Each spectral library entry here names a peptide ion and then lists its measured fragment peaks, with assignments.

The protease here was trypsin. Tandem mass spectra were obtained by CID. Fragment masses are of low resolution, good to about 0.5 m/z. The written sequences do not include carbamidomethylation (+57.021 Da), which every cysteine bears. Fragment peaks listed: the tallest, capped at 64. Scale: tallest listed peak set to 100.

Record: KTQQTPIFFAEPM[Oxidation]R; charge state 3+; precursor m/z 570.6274
296.1 34
306.0 16
383.7 55
399.2 26 b7^2+
401.1 55
419.0 82 y3
420.0 31 y3 isotope
427.1 23
439.2 18
445.2 30
446.2 29
457.3 57 y7^2+
458.2 23
463.7 18
466.1 16
468.9 15
471.2 32
472.7 24 b8^2+
484.2 19
492.2 49
493.2 15
521.1 19
535.4 19
537.0 19
537.8 33
543.9 24
544.8 17
546.4 79 b9^2+
548.1 85 y4
549.1 32 y4 isotope
549.9 54
550.8 29
551.9 19
552.9 21
553.7 32
555.0 17
558.3 49
559.8 40
561.1 43
562.1 64 y9^2+
562.8 16
564.7 15 precursor-H2O^3+
581.9 35 b10^2+
582.6 15
619.0 47 y5
619.9 28
637.3 27
638.2 15
646.3 100 b11^2+
647.3 31
658.1 34
673.1 29
674.1 17
715.1 72
716.1 21
723.2 23
740.9 24 y12^2+
766.1 22 y6
767.2 15
797.2 33 b7
798.2 17 b7 isotope
828.2 28
836.2 51
837.2 18
Certainty: 99%

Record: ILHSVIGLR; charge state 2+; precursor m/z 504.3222
175.1 3 y1
199.1 5 a2
263.0 16
278.1 5
280.9 6
281.9 5
282.9 4
331.0 7
345.1 6 y3
362.3 6
364.1 14 b3
365.1 5
376.1 5
382.3 17
391.3 87 y7^2+
392.4 5
411.2 5
419.3 4
420.2 5
442.8 4
447.6 7
448.6 4
451.0 4 b4
455.1 12
456.1 5
458.1 9 y4
459.3 5
463.5 5
464.7 4
469.2 4
472.4 4
477.4 5
478.1 17
479.1 8
483.8 10
485.9 5
487.0 22
487.8 3
488.8 25
490.0 4
492.0 9
493.1 4
494.0 4
494.9 25 precursor-H2O^2+
495.8 100
496.7 21
497.9 5
515.1 5
532.1 4 b5-H2O
536.7 4
550.1 3 b5
557.1 5 y5
581.0 4
586.5 8
618.1 3
644.1 15 y6
645.2 7
656.2 12
657.3 4
663.2 6 b6
731.1 4
748.1 3
781.2 11 y7
782.1 4 y7 isotope
Certainty: 99%

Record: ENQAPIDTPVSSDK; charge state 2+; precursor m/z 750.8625
354.0 18 b3-H2O
425.0 10 y8^2+ or b4-H2O
425.9 6
443.0 10 b4
629.0 8
629.9 7
632.0 10
632.9 7
635.1 7 b6-H2O
637.1 6
642.0 6
643.0 12
644.1 28
653.3 7 b6
654.1 11
664.5 7
666.8 10
670.8 12
678.9 6
686.0 8
687.8 10
688.8 11
696.3 15
697.3 58
698.2 41
702.0 19
703.0 21
704.3 10
705.1 9
706.0 10
709.2 7
710.2 17
711.3 37
712.1 24
713.0 6
714.2 7
715.0 16
715.9 8
718.5 27
719.6 18
720.8 8
724.7 14
725.3 8
727.9 7
728.7 11
729.7 13
730.6 13
732.0 29
733.1 100 y7
734.0 55 y7 isotope
734.8 37
735.9 15
737.2 7
741.3 22
742.3 27
743.1 12
848.0 8
915.3 14
916.2 9
1058.2 45 y10
1059.2 35 y10 isotope
1060.1 8
1075.1 6
1129.3 7
Certainty: 95%

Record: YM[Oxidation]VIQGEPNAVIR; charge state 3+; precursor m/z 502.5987
187.0 5
281.0 6
286.0 3
294.1 2
315.0 2
326.3 8
327.1 2
335.3 100 y6^2+
336.6 3
339.1 3
354.7 3
387.1 3 y3
405.1 6
410.2 3
411.2 2
419.2 41 b7^2+
420.2 7
428.0 4
428.7 3
436.5 4
454.8 5
458.1 3 y4
479.7 2
482.2 3
483.2 10 y9-H2O^2+
484.2 2
484.9 2
485.9 5
486.9 5
487.6 3
489.0 6
490.2 11
491.0 9
491.7 3
492.4 5
493.9 9
494.9 8
496.0 4
496.7 3
497.4 2
523.0 6 b4
524.1 3
527.2 2
560.3 7
609.9 2
624.5 3
633.2 3
651.1 11 b5
652.1 5 b5 isotope
653.1 3
654.2 8
666.3 2
669.2 30 y6
670.2 20
671.2 4
672.2 3
681.9 5
708.1 2 b6
709.1 3
793.1 5
794.1 4
837.1 19 b7
838.1 14
839.1 5
Certainty: 99%